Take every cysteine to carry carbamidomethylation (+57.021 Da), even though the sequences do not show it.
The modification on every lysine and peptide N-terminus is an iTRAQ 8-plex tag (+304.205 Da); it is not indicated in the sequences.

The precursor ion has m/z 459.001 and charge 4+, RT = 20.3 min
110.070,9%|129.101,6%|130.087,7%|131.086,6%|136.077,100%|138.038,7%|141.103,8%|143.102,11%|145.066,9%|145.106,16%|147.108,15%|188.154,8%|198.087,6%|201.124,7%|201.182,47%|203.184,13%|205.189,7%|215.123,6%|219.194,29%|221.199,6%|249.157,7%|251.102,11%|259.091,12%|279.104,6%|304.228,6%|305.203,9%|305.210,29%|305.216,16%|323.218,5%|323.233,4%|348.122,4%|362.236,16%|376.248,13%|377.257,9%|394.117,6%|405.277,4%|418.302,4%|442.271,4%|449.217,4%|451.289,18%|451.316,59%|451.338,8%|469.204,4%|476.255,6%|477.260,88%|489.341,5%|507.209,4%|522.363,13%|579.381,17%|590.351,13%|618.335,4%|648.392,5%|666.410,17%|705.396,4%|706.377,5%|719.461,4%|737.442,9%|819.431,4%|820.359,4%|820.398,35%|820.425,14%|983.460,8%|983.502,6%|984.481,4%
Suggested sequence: GDIDDYLASGAK, 0.99
Modified residues: only the fixed ones
Elemental formula: C66[13C]14H129N19[15N]2O27
Monoisotopic mass: 1831.9777 Da
Intensity explained: 47%
Bonds covered: 10 of 11
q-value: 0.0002
Peaks accounted for: 136.08 = imm. Y, 305.22 = whole tag, 362.24 = b1, 451.32 = y1, 477.26 = b2, 507.21 = int(IDDY), 522.36 = y2, 579.38 = y3, 590.35 = b3, 648.39 = y4-H2O, 666.41 = y4, 737.44 = y5, 820.40 = b5, 983.46 = b6

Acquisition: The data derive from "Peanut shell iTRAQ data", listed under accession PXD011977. The origin of the sample is Arachis hypogaea. Conditions of this sample: run type: fraction series; material: shell; extract: high-pH reversed-phase peptide fraction; itraq channels: mixed treatment conditions. Digestion enzyme: trypsin. Note that the instrument was TripleTOF 5600.